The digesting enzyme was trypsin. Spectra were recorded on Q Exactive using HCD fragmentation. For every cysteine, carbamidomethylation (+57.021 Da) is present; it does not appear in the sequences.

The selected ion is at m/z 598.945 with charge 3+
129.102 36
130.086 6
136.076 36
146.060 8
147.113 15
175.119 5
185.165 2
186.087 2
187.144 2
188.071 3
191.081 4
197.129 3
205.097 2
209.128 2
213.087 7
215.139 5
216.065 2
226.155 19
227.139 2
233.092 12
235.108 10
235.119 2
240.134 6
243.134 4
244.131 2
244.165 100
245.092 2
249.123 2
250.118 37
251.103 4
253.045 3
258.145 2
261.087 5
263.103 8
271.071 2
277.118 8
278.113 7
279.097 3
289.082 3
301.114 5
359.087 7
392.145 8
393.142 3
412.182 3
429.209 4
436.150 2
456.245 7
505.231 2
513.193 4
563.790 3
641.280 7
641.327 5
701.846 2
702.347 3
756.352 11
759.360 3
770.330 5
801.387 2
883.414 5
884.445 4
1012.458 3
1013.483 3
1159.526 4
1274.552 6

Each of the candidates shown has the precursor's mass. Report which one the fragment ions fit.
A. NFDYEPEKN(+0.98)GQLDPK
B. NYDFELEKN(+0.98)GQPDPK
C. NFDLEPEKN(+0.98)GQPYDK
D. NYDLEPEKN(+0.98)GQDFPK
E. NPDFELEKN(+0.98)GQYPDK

B; NYDFELEKN(+0.98)GQPDPK. Ion types: b and y; matched: 3 for A, 12 for B, 1 for C, 6 for D and 1 for E.

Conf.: confident
Peak annotations: 147.11 y1, 244.17 y2, 456.25 y4, 641.33 y6, 756.35 y7, 884.45 y8, 1013.48 y9, 563.79 y10(2+), 701.85 y12(2+), 759.36 y13(2+), 278.11 b2, 393.14 b3, 129.10 y1-H2O, 130.09 y1-NH3, 226.16 y2-H2O, 227.14 y2-NH3, 261.09 b2-NH3, 250.12 a2, 186.09 int GQ, 213.09 int PD, 215.14 int EL-CO, 235.11 int DF-CO, 240.13 int EK-H2O, 243.13 int EL, 244.13 int KN(+0.98), 249.12 int FE-CO, 251.10 int YD-CO, 258.15 int EK, 263.10 int DF, 277.12 int FE, 279.10 int YD, 301.11 int N(+0.98)GQ, 392.15 int DFE, 429.21 int KN(+0.98)GQ, 505.23 int DFEL, 136.08 imm(Y), 702.35 y12(2+) M+1